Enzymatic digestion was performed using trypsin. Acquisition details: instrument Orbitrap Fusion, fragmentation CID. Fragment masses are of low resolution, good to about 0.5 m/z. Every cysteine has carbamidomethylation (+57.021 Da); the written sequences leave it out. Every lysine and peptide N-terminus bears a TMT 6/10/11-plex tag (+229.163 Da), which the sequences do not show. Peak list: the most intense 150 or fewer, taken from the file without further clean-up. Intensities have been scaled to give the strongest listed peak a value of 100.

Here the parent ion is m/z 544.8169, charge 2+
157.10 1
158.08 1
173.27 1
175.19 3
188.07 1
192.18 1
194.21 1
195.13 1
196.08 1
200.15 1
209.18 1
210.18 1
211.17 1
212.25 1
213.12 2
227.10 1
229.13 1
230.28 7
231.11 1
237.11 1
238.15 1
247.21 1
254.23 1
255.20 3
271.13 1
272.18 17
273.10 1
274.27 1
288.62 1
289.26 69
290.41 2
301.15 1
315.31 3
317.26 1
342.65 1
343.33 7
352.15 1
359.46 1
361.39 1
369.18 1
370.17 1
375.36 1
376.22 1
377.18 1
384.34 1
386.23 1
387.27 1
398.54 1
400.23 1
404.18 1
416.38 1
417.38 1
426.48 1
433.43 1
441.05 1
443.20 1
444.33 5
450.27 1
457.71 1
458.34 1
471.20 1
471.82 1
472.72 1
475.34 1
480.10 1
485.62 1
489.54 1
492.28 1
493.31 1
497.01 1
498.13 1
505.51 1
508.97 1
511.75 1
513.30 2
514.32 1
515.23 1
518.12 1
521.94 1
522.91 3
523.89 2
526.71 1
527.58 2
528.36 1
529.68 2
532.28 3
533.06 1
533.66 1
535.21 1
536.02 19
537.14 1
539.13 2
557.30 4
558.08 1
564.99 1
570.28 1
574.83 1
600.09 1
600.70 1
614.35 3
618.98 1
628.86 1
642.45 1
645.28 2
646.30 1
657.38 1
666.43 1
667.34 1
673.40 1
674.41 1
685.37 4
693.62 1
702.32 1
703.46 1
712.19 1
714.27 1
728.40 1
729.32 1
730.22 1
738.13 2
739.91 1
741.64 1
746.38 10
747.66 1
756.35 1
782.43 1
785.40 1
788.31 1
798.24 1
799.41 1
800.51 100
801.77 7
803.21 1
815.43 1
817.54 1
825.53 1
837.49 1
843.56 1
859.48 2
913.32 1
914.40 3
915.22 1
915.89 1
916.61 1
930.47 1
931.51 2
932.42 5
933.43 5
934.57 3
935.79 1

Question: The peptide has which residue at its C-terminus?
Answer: Arginine (R).

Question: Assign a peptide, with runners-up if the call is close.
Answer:
1. ITIGADNR [confident, 99%]

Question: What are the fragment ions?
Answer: y(1) (175.19) | y(2)-NH3 (272.18) | y(2) (289.26) | a(1) (315.31) | b(1) (343.33) | b(2) (444.33) | y(5) (532.28) | p-H2O 2+ (536.02) | b(3) (557.30) | b(4) (614.35) | y(6) (645.28) | y(6) iso1 (646.30) | b(5) (685.37) | y(7) (746.38) | b(6) (800.51) | b(7) (914.40) | b(7) iso1 (915.22)